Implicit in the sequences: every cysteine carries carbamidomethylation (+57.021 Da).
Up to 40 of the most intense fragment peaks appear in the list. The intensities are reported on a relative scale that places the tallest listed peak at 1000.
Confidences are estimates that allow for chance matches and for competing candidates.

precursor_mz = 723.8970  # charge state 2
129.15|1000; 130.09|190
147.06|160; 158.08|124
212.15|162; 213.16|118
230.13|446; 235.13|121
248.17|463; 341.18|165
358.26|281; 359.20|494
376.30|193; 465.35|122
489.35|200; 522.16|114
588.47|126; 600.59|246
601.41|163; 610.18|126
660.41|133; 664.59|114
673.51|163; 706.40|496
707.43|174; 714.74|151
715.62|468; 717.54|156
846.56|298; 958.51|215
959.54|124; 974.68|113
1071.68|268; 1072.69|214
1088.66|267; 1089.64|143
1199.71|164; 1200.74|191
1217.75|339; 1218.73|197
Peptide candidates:
1) TKENKEEVIQTK: 99%
Mods: none
Calculated monoisotopic mass: 1445.7726 Da
Error: +4.7 ppm
Bonds covered: 11 of 11
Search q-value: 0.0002
From protein: Flagellar attachment zone protein 1 conserved domain-containing protein (Tb07.28B13.760, Q57WE8)
Neutral mass: 1445.779 Da
Residues whose order the peaks leave open: none
Identified fragments: 129.15 y1-H2O, 147.06 y1, 212.15 b2-H2O, 230.13 b2, 248.17 y2, 341.18 b3-H2O, 358.26 y3-H2O, 359.20 b3, 376.30 y3, 489.35 y4, 588.47 y5, 600.59 b10++ or y10-H2O++, 601.41 b5, 664.59 y11-H2O++, 673.51 y11++, 717.54 y6, 846.56 y7, 958.51 b8, 959.54 b8 isotope, 974.68 y8, 1071.68 b9, 1072.69 b9 isotope, 1088.66 y9, 1089.64 y9 isotope, 1199.71 b10, 1200.74 y10-NH3, 1217.75 y10, 1218.73 y10 isotope

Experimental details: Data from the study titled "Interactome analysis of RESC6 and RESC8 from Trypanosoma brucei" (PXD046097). organism=Trypanosoma brucei. Conditions of this sample: strain: procyclic form 29-13; material: mitochondrial extract; extract: streptavidin pulldown of biotinylated proteins; genotype: RESC8-TurboID, RESC14 RNAi. Digestion of the proteins employed trypsin. Acquisition details: instrument Orbitrap Fusion Lumos, fragmentation HCD. Fragment m/z values are accurate only to about 0.5.